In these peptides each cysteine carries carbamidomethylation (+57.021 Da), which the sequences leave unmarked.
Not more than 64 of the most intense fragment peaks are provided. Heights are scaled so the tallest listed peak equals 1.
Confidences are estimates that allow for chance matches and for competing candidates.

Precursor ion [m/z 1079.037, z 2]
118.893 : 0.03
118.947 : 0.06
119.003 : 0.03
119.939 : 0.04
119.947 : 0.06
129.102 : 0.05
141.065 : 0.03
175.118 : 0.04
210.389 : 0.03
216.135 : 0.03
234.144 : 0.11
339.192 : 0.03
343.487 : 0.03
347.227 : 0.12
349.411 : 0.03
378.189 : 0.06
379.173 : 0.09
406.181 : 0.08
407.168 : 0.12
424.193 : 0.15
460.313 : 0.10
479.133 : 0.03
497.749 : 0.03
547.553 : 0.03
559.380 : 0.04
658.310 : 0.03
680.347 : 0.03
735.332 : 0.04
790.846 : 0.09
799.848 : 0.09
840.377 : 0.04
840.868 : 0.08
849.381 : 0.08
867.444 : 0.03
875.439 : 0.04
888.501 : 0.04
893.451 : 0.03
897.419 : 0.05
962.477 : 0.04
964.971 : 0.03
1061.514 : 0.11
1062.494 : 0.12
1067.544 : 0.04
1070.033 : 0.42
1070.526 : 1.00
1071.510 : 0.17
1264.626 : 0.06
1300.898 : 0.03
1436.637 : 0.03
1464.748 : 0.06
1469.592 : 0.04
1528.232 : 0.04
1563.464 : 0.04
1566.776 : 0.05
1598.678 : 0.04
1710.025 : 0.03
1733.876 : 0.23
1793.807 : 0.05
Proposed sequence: QTGHPATTVSSSDEAEVILSK
Certainty: 0.90
Formula: C90H149N25O36 | Explained intensity: 70% | Cleavages seen: 9 of 20
Labelled peaks: {"y2 +SK": 234.144, "y3 +L": 347.227, "y4 +I": 460.313, "y5 +V": 559.380, "y8 +EAE": 888.501, "y12": 1264.626, "y14 +TV": 1464.748, "y17 +PAT": 1733.876, "y17^2": 867.444, "b4": 424.193, "b9": 893.451, "b15^2": 735.332, "b16 +E": 1598.678, "b16^2": 799.848, "b17^2 +V": 849.381, "b19^2 +IL": 962.477, "y1-18": 129.102, "y2-18": 216.135, "b4-18": 406.181, "b4-17": 407.168, "b9-18": 875.439, "b16-18^2": 790.846, "b17-18^2": 840.377, "b17-17^2": 840.868, "b18-17": 1793.807, "b18-17^2": 897.419, "precursor-18^2": 1070.033, "precursor-17^2": 1070.526}

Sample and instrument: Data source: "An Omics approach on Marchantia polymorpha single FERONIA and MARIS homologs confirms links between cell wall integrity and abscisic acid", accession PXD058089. The sample was prepared from Marchantia polymorpha. Sample conditions: run type: fraction series; material: thallus with rhizoids; pooled conditions: Tak-1, Tak-2, Mpfer-1, Mpmri-1; extract: strong cation exchange fractionation; fraction: SCX fraction 6. The peptides result from digestion with trypsin. Setup: Q Exactive Plus, HCD.